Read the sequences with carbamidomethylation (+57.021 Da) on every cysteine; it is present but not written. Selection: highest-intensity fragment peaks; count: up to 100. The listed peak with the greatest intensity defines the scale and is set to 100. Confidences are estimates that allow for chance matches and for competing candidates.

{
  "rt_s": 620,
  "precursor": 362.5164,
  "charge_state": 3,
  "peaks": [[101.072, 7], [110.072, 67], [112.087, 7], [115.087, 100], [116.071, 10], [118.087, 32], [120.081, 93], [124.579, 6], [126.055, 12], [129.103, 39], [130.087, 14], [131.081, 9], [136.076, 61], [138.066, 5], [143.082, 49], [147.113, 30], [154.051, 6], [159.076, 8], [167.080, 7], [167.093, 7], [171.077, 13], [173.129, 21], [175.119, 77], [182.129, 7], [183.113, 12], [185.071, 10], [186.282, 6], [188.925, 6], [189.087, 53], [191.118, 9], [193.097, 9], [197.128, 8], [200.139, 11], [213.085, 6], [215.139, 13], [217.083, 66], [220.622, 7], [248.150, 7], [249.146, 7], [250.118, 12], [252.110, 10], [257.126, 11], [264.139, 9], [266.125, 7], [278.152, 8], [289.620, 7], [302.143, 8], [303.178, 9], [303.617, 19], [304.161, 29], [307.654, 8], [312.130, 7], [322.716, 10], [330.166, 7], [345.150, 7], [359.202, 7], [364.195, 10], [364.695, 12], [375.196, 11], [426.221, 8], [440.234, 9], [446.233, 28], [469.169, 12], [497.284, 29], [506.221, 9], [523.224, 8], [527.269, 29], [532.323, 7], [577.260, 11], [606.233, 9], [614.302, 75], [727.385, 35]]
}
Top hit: AASELSSHQR (high)
Modified residues: none
Formula: C43H72N16O17
Theoretical neutral mass: 1084.5261 Da
Backbone bonds with an ion: 7 of 9
Source protein: Proteasome subunit alpha type-1 (PAF1, P52428)
Residues: 52-61
Species: Oryza sativa
Precursor neutral mass: 1084.527 Da
Order not fixed by the main ion series: S3-E4
Ion assignments: [(101.072, "Imm-Q"), (110.072, "Imm-H"), (112.087, "Imm-R-17"), (115.087, "a2"), (143.082, "b2"), (175.119, "y1"), (220.622, "y3^2+"), (264.139, "y4^2+"), (303.178, "y2"), (307.654, "y5^2+"), (312.130, "internal SSH"), (330.166, "internal SEL"), (364.195, "y6^2+"), (440.234, "y3"), (527.269, "y4"), (614.302, "y5"), (727.385, "y6")]

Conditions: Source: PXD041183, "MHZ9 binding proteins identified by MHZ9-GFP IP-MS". Source organism: Oryza sativa. Proteolytic enzyme: trypsin. Measured on Q Exactive.